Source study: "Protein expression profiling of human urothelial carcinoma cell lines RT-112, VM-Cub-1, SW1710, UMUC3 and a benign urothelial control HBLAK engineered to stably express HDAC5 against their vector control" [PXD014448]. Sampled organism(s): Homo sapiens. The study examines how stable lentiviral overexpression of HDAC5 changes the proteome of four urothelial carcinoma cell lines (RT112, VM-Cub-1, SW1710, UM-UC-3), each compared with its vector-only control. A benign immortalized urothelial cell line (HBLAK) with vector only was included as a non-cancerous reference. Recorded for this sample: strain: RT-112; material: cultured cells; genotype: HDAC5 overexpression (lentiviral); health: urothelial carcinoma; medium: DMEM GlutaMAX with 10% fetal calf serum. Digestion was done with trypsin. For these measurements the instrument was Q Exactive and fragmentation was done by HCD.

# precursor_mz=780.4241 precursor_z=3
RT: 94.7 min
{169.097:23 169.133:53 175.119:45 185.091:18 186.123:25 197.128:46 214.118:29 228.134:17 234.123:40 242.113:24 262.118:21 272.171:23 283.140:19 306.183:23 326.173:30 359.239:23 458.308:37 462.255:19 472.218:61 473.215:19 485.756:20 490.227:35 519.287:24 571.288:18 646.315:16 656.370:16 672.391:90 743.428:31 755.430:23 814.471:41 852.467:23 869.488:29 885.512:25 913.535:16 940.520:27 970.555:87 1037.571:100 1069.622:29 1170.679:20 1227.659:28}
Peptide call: LFVSDGVPGC(+57.02)LPVLAAAGRARGR (25%) or (+57.02)-GVVGPGPAAIAALGGGGAGPPVVGGGGGR (20%)
Precursor neutral mass: 2338.250 Da
Labelled peaks (top candidate): [(175.119, "y1"), (672.391, "y6"), (743.428, "y7"), (814.471, "y8"), (885.512, "y9"), (852.467, "y17-NH3^2")]